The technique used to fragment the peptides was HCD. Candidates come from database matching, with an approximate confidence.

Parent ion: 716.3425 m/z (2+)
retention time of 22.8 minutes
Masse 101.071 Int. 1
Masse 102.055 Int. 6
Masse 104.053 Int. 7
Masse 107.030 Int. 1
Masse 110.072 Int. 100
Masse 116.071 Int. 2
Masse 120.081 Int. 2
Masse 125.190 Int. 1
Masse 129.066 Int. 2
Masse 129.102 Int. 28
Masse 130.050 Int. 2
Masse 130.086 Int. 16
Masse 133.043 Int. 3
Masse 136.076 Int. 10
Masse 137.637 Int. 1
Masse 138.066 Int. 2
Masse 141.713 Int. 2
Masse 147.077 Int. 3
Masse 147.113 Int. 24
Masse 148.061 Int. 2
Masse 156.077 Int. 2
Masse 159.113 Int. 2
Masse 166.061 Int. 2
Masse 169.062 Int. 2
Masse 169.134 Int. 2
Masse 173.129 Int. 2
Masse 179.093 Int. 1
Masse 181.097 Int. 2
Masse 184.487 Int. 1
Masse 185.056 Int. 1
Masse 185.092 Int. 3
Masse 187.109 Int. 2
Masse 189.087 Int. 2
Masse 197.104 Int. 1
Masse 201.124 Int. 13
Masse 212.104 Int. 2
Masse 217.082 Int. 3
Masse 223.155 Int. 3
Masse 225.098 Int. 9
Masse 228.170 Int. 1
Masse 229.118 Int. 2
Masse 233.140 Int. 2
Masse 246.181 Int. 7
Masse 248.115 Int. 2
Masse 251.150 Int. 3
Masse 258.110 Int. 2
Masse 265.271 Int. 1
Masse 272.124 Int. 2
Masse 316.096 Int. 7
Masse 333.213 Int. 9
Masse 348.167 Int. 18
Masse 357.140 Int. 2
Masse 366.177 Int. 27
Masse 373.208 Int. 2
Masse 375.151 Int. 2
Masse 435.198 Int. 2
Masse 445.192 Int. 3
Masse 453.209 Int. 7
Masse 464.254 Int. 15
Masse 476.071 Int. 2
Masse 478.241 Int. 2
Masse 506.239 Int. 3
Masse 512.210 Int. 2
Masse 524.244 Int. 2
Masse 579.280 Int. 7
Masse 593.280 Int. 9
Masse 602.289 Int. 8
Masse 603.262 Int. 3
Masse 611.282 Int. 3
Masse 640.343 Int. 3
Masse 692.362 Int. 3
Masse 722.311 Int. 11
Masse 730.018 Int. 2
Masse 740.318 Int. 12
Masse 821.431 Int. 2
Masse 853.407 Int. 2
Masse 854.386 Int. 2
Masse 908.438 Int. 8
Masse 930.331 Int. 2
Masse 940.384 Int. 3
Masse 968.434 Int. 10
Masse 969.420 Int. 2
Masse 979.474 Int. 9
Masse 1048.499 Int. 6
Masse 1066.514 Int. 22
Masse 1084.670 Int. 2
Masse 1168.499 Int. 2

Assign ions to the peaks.
y1 147.113, y2 246.181, y3 333.213, y4 464.254, y5 579.280, y6 692.362, y8 908.438, y9 979.474, y10 1066.514, y11^2+ 602.289, b2 229.118, b3 366.177, b4 453.209, b5 524.244, b6 611.282, b7 740.318, b8 853.407, b9 968.434, y1-18 129.102, y1-17 130.086, y2-18 228.170, y10-18 1048.499, b3-18 348.167, b4-18 435.198, b5-18 506.239, b7-18 722.311, b11-18 1168.499, a2 201.124, int(SV-28) 159.113, int(SV) 187.109, int(SE-28) 189.087, int(HS-28) 197.104, int(SE) 217.082, int(LH-28) 223.155, int(HS) 225.098, int(LH) 251.150, int(SASE) 375.151, int(SEID) 445.192, imm. E 102.055, imm. M 104.053, imm. H 110.072

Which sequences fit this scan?
DLHSASEIDMSVK (prob. 99%)

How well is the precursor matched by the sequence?
That is an error of -0.5 ppm, since the calculated m/z is 716.3428.

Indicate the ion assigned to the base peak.
m/z 110.072 is imm. H: the immonium ion of histidine.